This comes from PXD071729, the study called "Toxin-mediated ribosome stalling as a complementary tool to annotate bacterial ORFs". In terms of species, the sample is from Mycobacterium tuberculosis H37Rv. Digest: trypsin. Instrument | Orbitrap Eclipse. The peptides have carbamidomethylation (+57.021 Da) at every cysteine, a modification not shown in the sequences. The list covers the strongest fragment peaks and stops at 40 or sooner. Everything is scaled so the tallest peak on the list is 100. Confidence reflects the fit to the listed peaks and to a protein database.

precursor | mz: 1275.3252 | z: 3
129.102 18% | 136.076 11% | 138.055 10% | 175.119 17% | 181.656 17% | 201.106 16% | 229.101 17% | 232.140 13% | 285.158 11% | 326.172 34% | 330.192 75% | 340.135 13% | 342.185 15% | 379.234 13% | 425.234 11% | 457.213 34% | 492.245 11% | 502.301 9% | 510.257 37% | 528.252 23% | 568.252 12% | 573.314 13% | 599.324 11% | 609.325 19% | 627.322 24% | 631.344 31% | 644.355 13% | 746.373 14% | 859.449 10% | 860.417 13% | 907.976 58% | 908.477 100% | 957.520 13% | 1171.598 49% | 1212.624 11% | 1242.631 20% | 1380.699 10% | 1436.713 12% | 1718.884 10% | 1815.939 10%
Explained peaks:
y1 +R 175.119
y4 +EVV 502.301
y5 +E 631.344
y6 +D 746.373
y10 1171.598
y11 +A 1242.631
y13 +GH 1436.713
y16++ +PAI 859.449
y17++ +P 907.976
y18++ +V 957.520
b3 +GVQ 285.158
a2 129.102
int. PLD 326.172
int. PML 342.185
int. PPAI 379.234
int. PMLD 457.213
int. PSPLD 510.257
int. PMLDA 528.252
int. PPAIGH 573.314
int. PSPLDV 609.325
int. PMLDAV 627.322
imm. Y 136.076
y17++ M+1 908.477
Rank 1: GVQPMLDAVVDYLPSPLDVPPAIGHAPAKEDEEVVR
ID confidence: fairly confident
Chemical formula: C171H271N43O54S
Matched intensity: 68%
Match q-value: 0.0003
From protein: Elongation factor G (fusA, P9WNM7)
Position in protein: 271-306